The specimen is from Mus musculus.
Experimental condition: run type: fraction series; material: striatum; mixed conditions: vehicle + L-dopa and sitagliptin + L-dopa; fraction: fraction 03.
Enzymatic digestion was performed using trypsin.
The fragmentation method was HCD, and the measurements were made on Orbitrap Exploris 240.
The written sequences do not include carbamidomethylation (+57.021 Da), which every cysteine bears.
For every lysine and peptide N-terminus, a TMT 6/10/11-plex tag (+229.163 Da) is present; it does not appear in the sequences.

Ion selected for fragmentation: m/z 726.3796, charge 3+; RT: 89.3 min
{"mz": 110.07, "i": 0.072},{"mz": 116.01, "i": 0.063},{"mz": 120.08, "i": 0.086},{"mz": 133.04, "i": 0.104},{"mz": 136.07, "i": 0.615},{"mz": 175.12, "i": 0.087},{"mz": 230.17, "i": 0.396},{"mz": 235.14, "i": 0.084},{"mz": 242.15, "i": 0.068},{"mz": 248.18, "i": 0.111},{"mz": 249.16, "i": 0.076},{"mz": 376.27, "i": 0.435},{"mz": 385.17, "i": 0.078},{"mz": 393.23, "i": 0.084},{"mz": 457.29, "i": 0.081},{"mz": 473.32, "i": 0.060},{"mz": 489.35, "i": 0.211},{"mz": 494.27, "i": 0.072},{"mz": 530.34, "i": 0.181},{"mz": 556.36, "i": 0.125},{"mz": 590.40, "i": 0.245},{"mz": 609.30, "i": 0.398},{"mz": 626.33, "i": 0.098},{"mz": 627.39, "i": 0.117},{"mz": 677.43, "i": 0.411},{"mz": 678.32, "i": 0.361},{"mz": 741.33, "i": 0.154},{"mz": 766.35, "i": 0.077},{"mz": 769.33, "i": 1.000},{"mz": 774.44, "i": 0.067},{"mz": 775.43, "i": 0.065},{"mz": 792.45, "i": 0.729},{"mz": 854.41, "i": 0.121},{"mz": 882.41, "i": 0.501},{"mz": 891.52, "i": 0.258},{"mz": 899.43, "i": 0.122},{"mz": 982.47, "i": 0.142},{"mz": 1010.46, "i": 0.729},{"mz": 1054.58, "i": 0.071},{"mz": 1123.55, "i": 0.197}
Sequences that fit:
1. YTDCLQLYVN[+0.9840]STLK	99%
Calculated mass: 2176.1492 Da; Mass error: -14.8 ppm; Matched intensity: 79%; Bond coverage: 13 of 13; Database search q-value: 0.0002; Organism: Mus musculus
Annotation: b4 at 769.33 | b6 at 1010.46 | y5 at 792.45 | Y immonium at 136.07 | b5 at 882.41 | y1 at 376.27 | y4 at 677.43 | b3 at 609.30 | tag ion at 230.17 | y6 at 891.52 | y3 at 590.40 | y2 at 489.35 | b7 at 1123.55 | a4 at 741.33 | a6 at 982.47 | a5 at 854.41 | C(cam) immonium at 133.04 | b1 at 393.23 | b2 at 494.27 | y7 at 1054.58 | int LQ at 242.15 | y5-H2O at 774.44 | y5-NH3 at 775.43